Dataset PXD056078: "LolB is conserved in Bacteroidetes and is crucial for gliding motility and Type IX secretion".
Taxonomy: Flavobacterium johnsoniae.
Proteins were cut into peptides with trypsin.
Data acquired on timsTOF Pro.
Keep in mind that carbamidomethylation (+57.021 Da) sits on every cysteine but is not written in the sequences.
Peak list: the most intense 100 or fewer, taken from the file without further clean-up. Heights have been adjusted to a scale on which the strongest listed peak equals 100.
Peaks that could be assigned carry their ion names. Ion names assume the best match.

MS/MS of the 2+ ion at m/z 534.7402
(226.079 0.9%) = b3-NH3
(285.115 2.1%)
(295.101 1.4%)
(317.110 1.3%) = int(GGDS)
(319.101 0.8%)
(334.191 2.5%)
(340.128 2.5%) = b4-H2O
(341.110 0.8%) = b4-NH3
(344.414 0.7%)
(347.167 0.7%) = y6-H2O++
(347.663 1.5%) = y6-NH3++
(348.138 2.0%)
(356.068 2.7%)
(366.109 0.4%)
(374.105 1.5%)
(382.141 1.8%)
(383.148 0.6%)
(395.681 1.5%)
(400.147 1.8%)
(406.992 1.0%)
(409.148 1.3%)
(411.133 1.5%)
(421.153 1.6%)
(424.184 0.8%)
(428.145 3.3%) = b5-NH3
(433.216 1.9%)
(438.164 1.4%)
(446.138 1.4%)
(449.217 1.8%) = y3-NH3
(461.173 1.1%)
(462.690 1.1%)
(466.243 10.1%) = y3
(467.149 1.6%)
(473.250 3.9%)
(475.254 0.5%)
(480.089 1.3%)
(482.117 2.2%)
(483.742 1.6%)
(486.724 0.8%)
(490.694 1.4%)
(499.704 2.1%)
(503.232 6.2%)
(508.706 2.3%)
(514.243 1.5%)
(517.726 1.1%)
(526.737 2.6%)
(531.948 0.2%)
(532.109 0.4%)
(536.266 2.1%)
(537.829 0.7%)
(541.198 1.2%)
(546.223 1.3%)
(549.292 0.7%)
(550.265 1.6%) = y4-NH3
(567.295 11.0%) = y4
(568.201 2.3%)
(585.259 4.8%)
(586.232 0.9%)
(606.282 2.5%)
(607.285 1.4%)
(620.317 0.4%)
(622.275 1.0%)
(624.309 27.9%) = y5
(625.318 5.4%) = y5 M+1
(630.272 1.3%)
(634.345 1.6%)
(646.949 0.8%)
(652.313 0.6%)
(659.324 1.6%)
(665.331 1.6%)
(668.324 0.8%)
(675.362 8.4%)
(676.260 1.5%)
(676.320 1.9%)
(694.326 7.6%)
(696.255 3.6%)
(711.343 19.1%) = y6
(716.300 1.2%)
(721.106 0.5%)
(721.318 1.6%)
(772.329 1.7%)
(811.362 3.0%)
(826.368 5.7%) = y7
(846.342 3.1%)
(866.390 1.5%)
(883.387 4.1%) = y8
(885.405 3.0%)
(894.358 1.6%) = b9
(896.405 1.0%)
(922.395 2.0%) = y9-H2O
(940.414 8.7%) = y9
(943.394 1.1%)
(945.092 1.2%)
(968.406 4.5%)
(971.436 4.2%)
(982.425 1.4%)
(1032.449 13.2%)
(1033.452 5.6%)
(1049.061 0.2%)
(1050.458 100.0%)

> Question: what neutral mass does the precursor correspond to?
1067.466 Da, from (m/z − 1.00728) × 2.

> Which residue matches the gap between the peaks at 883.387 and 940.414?
The match is glycine (G): gap 57.027, residue mass 57.021.

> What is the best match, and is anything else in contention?
QGGDSGTQYR - 99%

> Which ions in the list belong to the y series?
y3, y4, y5, y6, y7, y8 and y9.

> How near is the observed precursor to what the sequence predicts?
We calculate m/z 534.7389, so the error is +2.5 ppm.